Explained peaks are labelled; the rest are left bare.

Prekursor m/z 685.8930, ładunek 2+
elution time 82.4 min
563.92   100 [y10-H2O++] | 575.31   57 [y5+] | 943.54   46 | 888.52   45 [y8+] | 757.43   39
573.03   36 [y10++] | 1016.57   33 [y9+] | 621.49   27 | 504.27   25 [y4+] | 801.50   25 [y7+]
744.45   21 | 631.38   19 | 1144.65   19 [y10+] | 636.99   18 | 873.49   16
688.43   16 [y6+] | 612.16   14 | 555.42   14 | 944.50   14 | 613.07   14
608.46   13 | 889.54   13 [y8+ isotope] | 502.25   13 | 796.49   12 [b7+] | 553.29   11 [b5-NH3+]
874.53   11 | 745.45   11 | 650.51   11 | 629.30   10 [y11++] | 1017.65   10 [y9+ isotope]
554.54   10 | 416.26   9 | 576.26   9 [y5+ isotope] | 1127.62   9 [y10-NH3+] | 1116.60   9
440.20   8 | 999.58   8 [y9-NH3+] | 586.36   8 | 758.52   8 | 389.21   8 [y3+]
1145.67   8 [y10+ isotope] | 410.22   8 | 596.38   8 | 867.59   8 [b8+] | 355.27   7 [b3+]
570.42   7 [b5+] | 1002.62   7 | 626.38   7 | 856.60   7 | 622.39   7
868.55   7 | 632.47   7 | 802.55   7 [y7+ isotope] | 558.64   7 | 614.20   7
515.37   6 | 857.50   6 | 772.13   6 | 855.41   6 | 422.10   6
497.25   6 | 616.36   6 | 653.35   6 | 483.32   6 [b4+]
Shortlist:
* ILQQSLIADLEK (prob. 0.90)
Molecular formula: C61H107N15O20
Monoisotopic mass: 1369.7817 Da
Explained intensity: 51%
Cleavages seen: 9 of 11
Protein match: ATP synthase subunit b (atpF, Q601Z9)
Location: 160-171
Species: Mesomycoplasma hyopneumoniae
Residues whose order the peaks leave open: L10-K12

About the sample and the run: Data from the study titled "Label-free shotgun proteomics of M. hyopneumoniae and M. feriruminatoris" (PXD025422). Organisms in this study: Mesomycoplasma hyopneumoniae 232 and Mycoplasma feriruminatoris. Sample details: strain: 232; material: cells; medium: Hayflick medium without glucose with 0.5% sodium pyruvate; time: 48 h growth. Digested with trypsin. MS2 spectra: CID, acquired on LTQ Orbitrap Velos. Fragment masses are of low resolution, good to about 0.5 m/z.